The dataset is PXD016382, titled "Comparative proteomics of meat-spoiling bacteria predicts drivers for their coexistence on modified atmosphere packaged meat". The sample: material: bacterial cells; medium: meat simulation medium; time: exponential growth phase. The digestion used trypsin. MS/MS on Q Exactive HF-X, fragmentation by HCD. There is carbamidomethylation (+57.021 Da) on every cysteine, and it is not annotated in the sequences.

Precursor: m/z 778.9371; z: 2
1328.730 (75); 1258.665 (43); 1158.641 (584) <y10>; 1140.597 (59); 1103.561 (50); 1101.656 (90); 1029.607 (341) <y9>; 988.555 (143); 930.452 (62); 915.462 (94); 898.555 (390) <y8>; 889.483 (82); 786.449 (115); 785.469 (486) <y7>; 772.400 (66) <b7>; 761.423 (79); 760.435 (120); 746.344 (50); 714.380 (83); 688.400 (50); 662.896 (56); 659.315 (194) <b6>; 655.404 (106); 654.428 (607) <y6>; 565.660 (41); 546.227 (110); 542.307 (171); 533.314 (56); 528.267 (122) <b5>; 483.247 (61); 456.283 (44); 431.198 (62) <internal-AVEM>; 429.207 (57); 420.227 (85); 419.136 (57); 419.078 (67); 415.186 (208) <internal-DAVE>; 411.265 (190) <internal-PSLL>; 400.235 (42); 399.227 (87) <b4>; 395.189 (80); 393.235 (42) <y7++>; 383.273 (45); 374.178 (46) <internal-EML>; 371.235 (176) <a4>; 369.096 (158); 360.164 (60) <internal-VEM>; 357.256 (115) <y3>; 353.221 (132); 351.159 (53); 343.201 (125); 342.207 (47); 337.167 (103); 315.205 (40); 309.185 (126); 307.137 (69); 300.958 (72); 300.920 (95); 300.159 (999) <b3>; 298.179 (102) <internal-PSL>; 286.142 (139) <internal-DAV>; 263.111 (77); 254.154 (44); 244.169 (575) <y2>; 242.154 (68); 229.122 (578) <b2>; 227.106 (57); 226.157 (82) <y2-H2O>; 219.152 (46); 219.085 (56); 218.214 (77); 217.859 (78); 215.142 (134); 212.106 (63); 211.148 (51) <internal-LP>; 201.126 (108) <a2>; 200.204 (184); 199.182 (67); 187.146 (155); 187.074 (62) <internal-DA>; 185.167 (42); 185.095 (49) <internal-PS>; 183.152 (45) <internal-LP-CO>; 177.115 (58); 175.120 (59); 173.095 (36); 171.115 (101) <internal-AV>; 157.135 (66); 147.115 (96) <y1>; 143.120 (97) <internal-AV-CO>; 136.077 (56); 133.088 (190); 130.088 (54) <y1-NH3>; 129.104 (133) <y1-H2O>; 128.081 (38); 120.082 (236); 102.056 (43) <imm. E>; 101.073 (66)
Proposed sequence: IDAVEMLMPSLLPK
Confidence: near certain, 99%
Competing matches: nothing close
Monoisotopic mass: 1555.8354 Da | Intensity explained: 57% | Cleavages seen: 10 of 13 | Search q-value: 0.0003 | From protein: Proline--tRNA ligase (proS, A0AAW9JR97) | Precursor neutral mass: 1555.860 Da
Likely co-fragmented peptide: TIQLIVNLELWSK, charge 2, m/z 778.97; its peaks: b2 215.142, b3 343.201, y3 420.227, y4 533.314, y8 988.555